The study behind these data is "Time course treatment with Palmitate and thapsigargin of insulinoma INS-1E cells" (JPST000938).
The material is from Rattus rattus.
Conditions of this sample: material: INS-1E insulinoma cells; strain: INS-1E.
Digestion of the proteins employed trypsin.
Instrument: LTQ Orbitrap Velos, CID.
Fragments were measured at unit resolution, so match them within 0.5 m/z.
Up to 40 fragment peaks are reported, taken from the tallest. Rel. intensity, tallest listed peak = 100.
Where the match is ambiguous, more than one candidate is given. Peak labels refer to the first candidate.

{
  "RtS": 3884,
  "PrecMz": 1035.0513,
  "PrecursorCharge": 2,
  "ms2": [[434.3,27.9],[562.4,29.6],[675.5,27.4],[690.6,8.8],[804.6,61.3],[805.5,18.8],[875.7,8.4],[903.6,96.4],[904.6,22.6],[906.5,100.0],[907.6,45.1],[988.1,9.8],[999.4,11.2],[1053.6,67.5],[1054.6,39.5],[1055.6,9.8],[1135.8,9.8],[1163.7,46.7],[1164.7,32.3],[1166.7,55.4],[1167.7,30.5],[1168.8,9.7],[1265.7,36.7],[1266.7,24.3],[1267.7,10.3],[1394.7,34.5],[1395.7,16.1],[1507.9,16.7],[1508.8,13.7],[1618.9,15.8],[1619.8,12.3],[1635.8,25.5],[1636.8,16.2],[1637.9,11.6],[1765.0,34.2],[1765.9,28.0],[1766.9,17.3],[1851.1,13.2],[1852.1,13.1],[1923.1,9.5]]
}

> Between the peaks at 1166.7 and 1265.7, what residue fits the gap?
Observed 99.0, residue mass 99.1, matched to valine (V).

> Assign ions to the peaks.
y7 906.5, y8 +F 1053.6, y9 +L 1166.7, y10 +V 1265.7, y11 +E 1394.7, y12 +L 1507.9, y13 +Q 1635.8, b1 +[iTRAQ8plex]-E 434.3, b2 +Q 562.4, b3 +L 675.5, b4 +E 804.6, b5 +V 903.6, b7 +LF 1163.7, y13-NH3 1618.9, a7 1135.8, b4 iso1 805.5, b5 iso1 904.6, y7 iso1 907.6, y8 iso1 1054.6, b7 iso1 1164.7, y9 iso1 1167.7, y10 iso1 1266.7, y11 iso1 1395.7, y12 iso1 1508.8, y13-NH3 iso1 1619.8, y13 iso1 1636.8

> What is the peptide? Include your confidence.
1. [iTRAQ8plex]-EQLEVLFPFC[Carbamidomethyl]VVER	firm, 99%

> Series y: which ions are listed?
y7, y8, y9, y10, y11, y12 and y13.

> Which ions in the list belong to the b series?
b1, b2, b3, b4, b5 and b7.